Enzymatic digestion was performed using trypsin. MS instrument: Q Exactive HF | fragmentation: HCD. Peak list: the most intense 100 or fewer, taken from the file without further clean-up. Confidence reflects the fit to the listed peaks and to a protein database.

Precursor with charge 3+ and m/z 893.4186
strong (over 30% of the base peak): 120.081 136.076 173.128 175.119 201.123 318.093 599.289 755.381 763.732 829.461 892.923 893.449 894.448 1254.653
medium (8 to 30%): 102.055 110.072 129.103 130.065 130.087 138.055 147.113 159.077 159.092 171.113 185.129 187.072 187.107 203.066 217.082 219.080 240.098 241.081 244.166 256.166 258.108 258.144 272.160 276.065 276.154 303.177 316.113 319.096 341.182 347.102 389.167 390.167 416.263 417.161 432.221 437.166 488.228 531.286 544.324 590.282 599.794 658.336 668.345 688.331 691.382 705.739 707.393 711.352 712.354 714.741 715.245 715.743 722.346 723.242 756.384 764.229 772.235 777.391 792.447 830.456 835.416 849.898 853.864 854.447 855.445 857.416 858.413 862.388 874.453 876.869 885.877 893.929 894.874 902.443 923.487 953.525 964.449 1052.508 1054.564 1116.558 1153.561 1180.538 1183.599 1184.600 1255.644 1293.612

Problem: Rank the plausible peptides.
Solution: SDNVADC[Carbamidomethyl]LSYADIAETVVSHVEGAR
Match confidence: confident, 99%

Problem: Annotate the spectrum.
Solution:
| m/z | ion |
|---|---|
| 102.055 | immonium E |
| 110.072 | immonium H |
| 136.076 | immonium Y |
| 175.119 | y1 |
| 203.066 | b2 |
| 240.098 | internal-EGA-H2O |
| 258.108 | internal-EGA |
| 303.177 | y3 |
| 347.102 | internal-ADC[Carbamidomethyl] |
| 432.221 | y4 |
| 437.166 | internal-SYAD |
| 531.286 | y5 |
| 668.345 | y6 |
| 755.381 | y7 |
| 756.384 | y7 iso1 |
| 777.391 | y15(2+) |
| 854.447 | y8 |
| 855.445 | y8 iso1 |
| 902.443 | y17(2+) |
| 953.525 | y9 |
| 1054.564 | y10 |
| 1183.599 | y11 |
| 1184.600 | y11 iso1 |
| 1254.653 | y12 |

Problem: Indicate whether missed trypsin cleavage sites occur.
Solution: It has none.

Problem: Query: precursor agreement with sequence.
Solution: Expected m/z 893.4169; deviation +1.9 ppm.